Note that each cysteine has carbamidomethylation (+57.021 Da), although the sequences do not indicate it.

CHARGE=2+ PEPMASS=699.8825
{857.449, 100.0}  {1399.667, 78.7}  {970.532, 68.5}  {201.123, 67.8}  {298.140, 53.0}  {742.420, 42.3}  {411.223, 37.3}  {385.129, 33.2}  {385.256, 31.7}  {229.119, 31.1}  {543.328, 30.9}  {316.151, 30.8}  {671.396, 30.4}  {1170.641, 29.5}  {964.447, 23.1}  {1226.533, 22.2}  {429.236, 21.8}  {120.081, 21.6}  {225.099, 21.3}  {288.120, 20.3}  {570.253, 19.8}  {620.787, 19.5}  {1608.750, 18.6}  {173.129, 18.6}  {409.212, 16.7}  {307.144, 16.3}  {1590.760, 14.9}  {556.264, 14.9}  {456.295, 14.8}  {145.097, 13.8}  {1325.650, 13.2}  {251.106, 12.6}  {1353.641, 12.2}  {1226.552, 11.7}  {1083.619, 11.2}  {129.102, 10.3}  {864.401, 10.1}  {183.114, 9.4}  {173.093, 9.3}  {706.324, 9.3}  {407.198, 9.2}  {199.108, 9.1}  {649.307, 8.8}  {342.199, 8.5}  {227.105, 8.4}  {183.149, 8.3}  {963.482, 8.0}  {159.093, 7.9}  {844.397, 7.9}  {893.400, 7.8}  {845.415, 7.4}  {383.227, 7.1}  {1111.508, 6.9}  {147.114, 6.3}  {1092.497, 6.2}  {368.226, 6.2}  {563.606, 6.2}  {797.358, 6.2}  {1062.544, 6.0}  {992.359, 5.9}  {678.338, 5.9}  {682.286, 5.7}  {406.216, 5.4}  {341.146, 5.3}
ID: DISLLDAQSAPLR
Assignment confidence: 0.99
PTMs: none; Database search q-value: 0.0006; From protein: Beta-lactoglobulin (LGB, P02754); Termini: one end was not made by the enzyme; Order taken from the database: D1-I2, A7-Q8, P11-R13
What each peak is:
  201.123 a2
  229.119 b2
  298.140 b3-H2O
  316.151 b3
  368.226 y3-NH3
  385.256 y3
  411.223 b4-H2O
  429.236 b4
  456.295 y4
  543.328 y5
  742.420 y7
  857.449 y8
  970.532 y9
  1083.619 y10
  1170.641 y11

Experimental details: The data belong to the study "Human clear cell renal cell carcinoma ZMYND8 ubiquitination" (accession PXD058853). Species: Homo sapiens. Sample conditions: strain: HEK293T; material: cell lysate immunoprecipitate; genotype: overexpression of tagged ZMYND8, ubiquitin and SPOP. Proteins were cut into peptides with trypsin. The instrument was LTQ Orbitrap Elite. Charge deconvolution was applied to those fragments whose charge was readable.